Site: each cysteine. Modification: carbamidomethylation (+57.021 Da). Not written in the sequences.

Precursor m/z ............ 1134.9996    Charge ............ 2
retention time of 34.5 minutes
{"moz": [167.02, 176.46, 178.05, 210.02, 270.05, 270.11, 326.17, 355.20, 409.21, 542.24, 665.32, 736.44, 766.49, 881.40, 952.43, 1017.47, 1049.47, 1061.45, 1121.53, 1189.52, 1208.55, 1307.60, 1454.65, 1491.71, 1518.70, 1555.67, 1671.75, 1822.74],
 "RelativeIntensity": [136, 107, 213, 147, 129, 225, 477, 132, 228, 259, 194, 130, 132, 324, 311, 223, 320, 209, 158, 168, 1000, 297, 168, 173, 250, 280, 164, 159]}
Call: GDPLDTDTM[Oxidation]VGAQASEQQFDK (highly likely, 90%)
Mods: oxidation on M9 | Explained intensity: 60% | Bond coverage: 9 of 20 | Precursor neutral mass: 2267.985 Da | Order not fixed by the main ion series: G1-P3, L4-T8, G11-A12, S15-E16, F19-K21
Peaks accounted for: 270.11 -> b3; 326.17 -> int(DPL); 409.21 -> y3; 542.24 -> int(PLDTD); 665.32 -> y5; 881.40 -> y7; 952.43 -> y8; 1061.45 -> b10; 1189.52 -> b12; 1208.55 -> y11; 1307.60 -> y12; 1454.65 -> y13; 1491.71 -> y14-CH4SO

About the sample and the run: The proteins were cleaved with trypsin. The measurements used LTQ Orbitrap Elite as the mass spectrometer and HCD for fragmentation.